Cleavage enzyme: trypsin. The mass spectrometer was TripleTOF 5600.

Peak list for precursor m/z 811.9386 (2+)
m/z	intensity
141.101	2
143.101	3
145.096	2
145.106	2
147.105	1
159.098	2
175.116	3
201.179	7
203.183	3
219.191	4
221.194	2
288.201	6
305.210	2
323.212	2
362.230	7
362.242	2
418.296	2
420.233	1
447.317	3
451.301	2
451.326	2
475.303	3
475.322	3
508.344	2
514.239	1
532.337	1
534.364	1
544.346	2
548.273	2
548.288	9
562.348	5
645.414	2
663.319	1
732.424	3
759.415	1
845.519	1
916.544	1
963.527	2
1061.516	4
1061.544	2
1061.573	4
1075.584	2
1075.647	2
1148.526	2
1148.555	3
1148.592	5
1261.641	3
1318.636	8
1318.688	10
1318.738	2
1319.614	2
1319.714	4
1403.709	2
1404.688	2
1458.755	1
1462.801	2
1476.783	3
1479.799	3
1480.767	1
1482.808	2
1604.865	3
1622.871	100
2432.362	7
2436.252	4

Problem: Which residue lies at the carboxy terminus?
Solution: Arginine, R.

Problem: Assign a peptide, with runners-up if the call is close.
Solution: (+304.21)-GLSPSTLDMELR (confidence 99%)

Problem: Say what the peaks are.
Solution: 1622.871 is prec, 548.288 is y4, 362.230 is b1, 288.201 is y2, 562.348 is b3, 1061.516 is y9, 1261.641 is y11, 475.322 is b2, 1148.555 is y10, 447.317 is a2, 175.116 is y1, 305.210 is cleaved tag, 1075.584 is b8, 544.346 is b3-H2O, 534.364 is a3, 663.319 is y5

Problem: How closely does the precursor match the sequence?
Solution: Error -1.6 ppm vs. calculated m/z 811.9399.

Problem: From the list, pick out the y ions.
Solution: y1, y2, y4, y5, y9, y10 and y11.